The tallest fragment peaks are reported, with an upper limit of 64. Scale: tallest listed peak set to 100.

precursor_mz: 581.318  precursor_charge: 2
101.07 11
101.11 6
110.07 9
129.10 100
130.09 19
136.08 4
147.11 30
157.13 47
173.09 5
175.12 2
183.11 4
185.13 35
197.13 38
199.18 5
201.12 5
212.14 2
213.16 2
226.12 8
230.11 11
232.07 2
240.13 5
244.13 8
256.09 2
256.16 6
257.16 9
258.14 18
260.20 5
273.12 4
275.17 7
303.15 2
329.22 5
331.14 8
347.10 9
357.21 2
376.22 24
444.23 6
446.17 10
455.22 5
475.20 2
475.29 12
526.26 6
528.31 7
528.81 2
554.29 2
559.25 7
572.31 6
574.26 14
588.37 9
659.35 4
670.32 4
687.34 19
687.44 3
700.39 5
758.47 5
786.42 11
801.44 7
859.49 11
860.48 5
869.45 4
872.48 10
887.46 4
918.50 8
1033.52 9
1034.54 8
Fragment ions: {"Q immonium": 101.07, "a1": 101.11, "y1-H2O": 129.10, "y1-NH3": 130.09, "y1": 147.11, "b2-H2O": 226.12, "b2": 244.13, "y2-H2O": 257.16, "y2-NH3": 258.14, "y2": 275.17, "C(+57.02)AV internal": 331.14, "DC(+57.02)A internal": 347.10, "y3": 376.22, "b8++": 444.23, "DC(+57.02)AV internal": 446.17, "b4": 475.20, "y4": 475.29, "parent-H2O++": 572.31, "b5": 574.26, "y5": 588.37, "a6": 659.35, "b6-NH3": 670.32, "b6": 687.34, "y6": 687.44, "y7": 758.47, "b7": 786.42, "b8-H2O": 869.45, "b8": 887.46, "y8": 918.50, "y9": 1033.52}
Shortlist:
#1 KDC(+57.02)AVIVTQK - 99%
Chemical formula: C49H88N14O16S
Theoretical neutral mass: 1160.6223 Da
Matched intensity: 58%
Cleavages seen: 9 of 9
Observed mass: 1160.621 Da

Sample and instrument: This one is from Homo sapiens. The spectra were recorded with HCD fragmentation.